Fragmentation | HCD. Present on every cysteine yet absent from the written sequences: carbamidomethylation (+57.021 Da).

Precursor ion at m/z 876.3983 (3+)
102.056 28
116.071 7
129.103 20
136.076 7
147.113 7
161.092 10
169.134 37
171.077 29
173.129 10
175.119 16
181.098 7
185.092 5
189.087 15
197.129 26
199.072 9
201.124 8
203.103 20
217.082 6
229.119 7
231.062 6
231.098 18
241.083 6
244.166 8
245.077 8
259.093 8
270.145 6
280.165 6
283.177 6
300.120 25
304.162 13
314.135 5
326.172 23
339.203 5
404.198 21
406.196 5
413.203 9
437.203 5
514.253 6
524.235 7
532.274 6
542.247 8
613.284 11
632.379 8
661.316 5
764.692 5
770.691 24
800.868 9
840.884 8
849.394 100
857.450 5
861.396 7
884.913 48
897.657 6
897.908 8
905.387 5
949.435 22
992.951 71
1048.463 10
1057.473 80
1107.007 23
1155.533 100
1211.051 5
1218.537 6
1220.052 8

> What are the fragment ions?
175.119 → y1
304.162 → y2
532.274 → y4
661.316 → y5
861.396 → y7
1218.537 → y10
800.868 → y13^2
849.394 → y14^2
884.913 → y15^2
949.435 → y16^2
992.951 → y17^2
1057.473 → y18^2
1107.007 → y19^2
1155.533 → y20^2
770.691 → y20^3
1220.052 → y21^2
189.087 → b2
514.253 → b5
1048.463 → b19^2
840.884 → y14-17^2
1211.051 → y21-18^2
171.077 → b2-18
300.120 → b3-18
161.092 → a2
169.134 → int PV-28
197.129 → int PV
199.072 → int SE-18
201.124 → int VE-28
217.082 → int SE
229.119 → int VE
231.098 → int EE-28
241.083 → int EE-18
259.093 → int EE
314.135 → int SEP
326.172 → int EPV
413.203 → int SEPV
542.247 → int PVESE
613.284 → int PVESEA
102.056 → immonium E

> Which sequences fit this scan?
TSEPVESEAPPREPMEAEEVEER
ID confidence: 99%